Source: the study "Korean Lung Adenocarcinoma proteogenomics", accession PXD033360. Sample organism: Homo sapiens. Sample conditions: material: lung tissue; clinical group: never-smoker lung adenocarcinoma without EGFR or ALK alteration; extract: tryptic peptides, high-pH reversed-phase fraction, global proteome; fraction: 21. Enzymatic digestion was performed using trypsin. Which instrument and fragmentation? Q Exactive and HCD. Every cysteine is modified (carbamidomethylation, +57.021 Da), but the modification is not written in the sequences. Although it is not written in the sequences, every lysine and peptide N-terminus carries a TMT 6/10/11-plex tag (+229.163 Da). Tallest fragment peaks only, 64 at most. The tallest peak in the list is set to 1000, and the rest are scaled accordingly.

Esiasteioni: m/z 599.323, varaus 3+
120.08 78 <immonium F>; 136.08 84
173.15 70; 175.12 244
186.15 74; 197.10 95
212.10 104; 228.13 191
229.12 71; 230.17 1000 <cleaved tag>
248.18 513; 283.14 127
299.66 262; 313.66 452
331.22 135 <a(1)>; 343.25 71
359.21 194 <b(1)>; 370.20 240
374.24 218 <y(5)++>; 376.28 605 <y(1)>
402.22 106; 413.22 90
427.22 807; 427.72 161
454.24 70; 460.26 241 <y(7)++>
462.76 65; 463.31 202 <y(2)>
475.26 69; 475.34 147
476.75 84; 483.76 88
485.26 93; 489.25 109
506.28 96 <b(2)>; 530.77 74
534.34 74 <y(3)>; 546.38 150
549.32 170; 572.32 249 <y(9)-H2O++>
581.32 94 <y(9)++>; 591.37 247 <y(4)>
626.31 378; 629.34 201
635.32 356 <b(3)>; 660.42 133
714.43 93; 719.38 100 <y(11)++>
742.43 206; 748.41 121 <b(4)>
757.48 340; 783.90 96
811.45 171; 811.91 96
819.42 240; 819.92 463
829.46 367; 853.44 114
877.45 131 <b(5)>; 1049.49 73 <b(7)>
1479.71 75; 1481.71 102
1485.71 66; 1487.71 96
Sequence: EFEIEGDRGASK 99%
Mods: only the fixed ones; Formula: C72[13C]8H128N18[15N]2O26; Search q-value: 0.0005; Organism: Homo sapiens; Stretches of unproven order: G6-D7
Looks chimeric with: NLDGISHAPNAVK (3+, m/z 598.68): y(2) (475.34), y(3) (546.38), b(4) (629.34), y(4) (660.42), b(5) (742.43), y(5) (757.48), b(6) (829.46)